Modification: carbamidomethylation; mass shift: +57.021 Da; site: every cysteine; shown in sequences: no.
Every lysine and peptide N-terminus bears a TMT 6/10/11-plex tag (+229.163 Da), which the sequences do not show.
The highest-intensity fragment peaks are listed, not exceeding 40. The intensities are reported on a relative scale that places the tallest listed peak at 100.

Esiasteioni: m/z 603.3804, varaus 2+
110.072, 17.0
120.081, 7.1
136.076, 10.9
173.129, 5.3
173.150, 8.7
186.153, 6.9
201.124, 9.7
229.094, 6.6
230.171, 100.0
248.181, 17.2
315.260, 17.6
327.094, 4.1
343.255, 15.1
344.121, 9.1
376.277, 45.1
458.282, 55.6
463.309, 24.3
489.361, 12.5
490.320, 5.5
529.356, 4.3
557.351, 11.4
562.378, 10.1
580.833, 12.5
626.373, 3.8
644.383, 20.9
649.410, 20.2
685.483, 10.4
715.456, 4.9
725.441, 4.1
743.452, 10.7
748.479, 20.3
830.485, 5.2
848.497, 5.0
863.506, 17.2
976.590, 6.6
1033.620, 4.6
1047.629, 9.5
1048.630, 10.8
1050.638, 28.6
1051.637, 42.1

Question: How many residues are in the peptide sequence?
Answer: 7 residues in total.

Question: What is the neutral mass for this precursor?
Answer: The m/z less the proton mass (1.00728), all multiplied by 2, is 1204.746 Da.

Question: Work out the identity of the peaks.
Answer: y1 = 376.277, y2 = 463.309, y3 = 562.378, y4 = 649.410, y5 = 748.479, y6 = 863.506, b1 = 343.255, b2 = 458.282, b3 = 557.351, b4 = 644.383, b5 = 743.452, b6 = 830.485, b4-H2O = 626.373, b5-H2O = 725.441, a1 = 315.260, a3 = 529.356, a5 = 715.456, cleaved tag = 230.171

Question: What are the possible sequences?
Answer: IN(deam)VSVSK
How sure: 0.99